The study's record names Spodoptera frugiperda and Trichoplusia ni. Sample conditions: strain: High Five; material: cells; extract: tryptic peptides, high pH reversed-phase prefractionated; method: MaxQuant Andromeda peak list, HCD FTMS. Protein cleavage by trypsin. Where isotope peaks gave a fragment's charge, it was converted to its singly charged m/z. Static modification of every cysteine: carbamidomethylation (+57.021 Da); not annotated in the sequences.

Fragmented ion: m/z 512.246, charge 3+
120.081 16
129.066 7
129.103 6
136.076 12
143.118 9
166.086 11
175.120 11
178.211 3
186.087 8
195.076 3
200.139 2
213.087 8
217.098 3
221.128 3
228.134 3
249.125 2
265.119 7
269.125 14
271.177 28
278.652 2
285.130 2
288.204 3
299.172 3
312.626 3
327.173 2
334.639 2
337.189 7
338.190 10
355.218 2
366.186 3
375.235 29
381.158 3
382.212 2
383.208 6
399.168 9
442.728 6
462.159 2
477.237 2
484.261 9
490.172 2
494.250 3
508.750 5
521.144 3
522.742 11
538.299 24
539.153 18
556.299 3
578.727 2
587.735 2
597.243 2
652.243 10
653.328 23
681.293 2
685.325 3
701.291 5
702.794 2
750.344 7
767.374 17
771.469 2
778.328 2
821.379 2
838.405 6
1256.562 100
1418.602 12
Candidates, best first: {"RRQDWAACPDIF": "90%"}
Matched intensity: 29%
Backbone bonds with an ion: 5 of 11
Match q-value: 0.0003
Taxon: Trichoplusia ni
Observed mass: 1533.716 Da
Marked peaks:
120.081 16 F immonium
129.066 7 ?
129.103 6 ?
136.076 12 ?
143.118 9 ?
166.086 11 y1
175.120 11 ?
178.211 3 ?
186.087 8 ?
195.076 3 ?
200.139 2 ?
213.087 8 ?
217.098 3 ?
221.128 3 ?
228.134 3 ?
249.125 2 ?
265.119 7 ?
269.125 14 ?
271.177 28 ?
278.652 2 b4^2
285.130 2 ?
288.204 3 ?
299.172 3 ?
312.626 3 ?
327.173 2 ?
334.639 2 ?
337.189 7 ?
338.190 10 ?
355.218 2 ?
366.186 3 ?
375.235 29 ?
381.158 3 ?
382.212 2 ?
383.208 6 ?
399.168 9 ?
442.728 6 b7^2
462.159 2 ?
477.237 2 ?
484.261 9 ?
490.172 2 ?
494.250 3 ?
508.750 5 ?
521.144 3 ?
522.742 11 b8^2
538.299 24 ?
539.153 18 ?
556.299 3 b4
578.727 2 ?
587.735 2 ?
597.243 2 ?
652.243 10 ?
653.328 23 ?
681.293 2 ?
685.325 3 b11^2
701.291 5 ?
702.794 2 ?
750.344 7 ?
767.374 17 ?
771.469 2 ?
778.328 2 ?
821.379 2 ?
838.405 6 ?
1256.562 100 b10
1418.602 12 ?